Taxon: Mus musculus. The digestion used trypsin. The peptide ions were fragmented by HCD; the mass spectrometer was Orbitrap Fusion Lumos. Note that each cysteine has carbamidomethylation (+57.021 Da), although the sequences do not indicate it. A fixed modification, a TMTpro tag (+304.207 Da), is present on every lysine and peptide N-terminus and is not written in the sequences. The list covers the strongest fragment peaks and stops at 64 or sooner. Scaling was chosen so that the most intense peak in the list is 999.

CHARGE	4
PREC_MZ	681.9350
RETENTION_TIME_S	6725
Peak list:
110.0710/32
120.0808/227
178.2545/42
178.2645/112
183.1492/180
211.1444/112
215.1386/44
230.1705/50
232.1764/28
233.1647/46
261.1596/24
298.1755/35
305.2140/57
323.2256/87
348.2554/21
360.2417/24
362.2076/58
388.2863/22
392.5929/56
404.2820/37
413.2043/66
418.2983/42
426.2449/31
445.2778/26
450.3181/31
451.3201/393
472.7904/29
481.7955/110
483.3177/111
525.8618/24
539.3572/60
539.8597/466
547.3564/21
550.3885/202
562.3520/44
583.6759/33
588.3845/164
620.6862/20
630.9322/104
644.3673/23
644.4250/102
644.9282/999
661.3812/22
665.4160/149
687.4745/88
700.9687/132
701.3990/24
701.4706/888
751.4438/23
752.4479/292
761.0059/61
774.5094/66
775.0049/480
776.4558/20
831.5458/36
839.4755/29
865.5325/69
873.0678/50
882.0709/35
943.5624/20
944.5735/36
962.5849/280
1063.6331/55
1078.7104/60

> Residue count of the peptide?
The peptide is 16 residues long.

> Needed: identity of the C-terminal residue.
Lysine (K)

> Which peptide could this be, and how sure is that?
VKELPLIFITPLSDVK
Chance of being right: 99%

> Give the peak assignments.
451.32 y1
550.39 y2
665.42 y3
752.45 y4
865.53 y5
962.58 y6
481.80 y6(2+)
1063.63 y7
404.28 b1
483.32 b3(2+)
1078.71 b4
539.86 b4(2+)
588.38 b5(2+)
644.93 b6(2+)
701.47 b7(2+)
775.00 b8(2+)
831.55 b9(2+)
882.07 b10(2+)
944.57 y6-H2O
472.79 y6-H2O(2+)
873.07 b10-H2O(2+)
183.15 int LP-CO
211.14 int LP
215.14 int IT
233.16 int IF-CO
261.16 int IF
298.18 int PLS
362.21 int FIT
413.20 int PLSD
562.35 int KE
120.08 imm. F
305.21 cleaved tag

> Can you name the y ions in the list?
y1, y2, y3, y4, y5, y6 and y7.

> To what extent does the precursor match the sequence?
We calculate m/z 681.9328, so the error is +3.2 ppm.

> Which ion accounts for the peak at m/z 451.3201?
The peak at m/z 451.3201 is the ion y1, which here means the last residue (K), charge 1+.